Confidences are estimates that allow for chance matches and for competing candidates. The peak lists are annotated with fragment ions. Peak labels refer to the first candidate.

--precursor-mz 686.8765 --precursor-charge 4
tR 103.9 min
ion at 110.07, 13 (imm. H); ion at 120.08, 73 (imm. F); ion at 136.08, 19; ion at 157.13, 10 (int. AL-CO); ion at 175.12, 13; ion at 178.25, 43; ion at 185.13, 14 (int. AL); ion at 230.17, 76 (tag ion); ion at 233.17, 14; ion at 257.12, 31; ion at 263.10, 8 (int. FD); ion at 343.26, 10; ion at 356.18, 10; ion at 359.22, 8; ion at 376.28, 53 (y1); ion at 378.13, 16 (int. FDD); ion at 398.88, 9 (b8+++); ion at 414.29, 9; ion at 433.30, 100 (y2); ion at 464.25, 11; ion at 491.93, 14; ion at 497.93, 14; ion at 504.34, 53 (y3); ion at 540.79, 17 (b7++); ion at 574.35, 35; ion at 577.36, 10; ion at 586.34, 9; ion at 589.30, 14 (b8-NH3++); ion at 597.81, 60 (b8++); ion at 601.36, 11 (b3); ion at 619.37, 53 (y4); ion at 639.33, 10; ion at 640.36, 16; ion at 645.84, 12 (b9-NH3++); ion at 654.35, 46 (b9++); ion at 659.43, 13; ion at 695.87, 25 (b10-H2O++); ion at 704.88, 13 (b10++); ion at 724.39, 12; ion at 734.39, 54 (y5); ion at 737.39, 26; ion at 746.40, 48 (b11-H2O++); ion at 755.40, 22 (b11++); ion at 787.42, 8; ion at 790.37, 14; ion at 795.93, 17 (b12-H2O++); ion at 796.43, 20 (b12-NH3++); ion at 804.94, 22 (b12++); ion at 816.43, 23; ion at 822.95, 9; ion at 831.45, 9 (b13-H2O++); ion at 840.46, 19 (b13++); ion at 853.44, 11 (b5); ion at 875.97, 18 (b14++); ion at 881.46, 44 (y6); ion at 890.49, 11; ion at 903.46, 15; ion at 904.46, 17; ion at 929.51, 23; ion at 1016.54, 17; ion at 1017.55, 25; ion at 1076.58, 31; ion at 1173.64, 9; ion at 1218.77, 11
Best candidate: QK(tmt)DHDNLNITTVAALFDDAGK(tmt), probability 98%
PTMs: a TMT 6/10/11-plex tag on K2 and a TMT 6/10/11-plex tag on K21 | Theoretical neutral mass: 2743.4547 Da | Precursor error: +8.1 ppm | Intensity explained: 64% | Backbone bonds with an ion: 16 of 20 | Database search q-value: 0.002 | From protein: Peptidoglycan-binding LysM (Dhaf_2242, B8FSR2) | Measured neutral mass: 2743.477 Da

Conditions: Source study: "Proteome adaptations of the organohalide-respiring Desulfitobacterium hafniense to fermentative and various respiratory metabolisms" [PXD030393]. Origin (species): Desulfitobacterium hafniense DCB-2. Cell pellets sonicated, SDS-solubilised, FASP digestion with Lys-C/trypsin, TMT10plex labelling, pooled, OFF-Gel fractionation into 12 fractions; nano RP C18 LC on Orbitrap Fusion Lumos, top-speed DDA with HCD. Protease for the digest: trypsin. Which instrument and fragmentation? Orbitrap Fusion Lumos and HCD.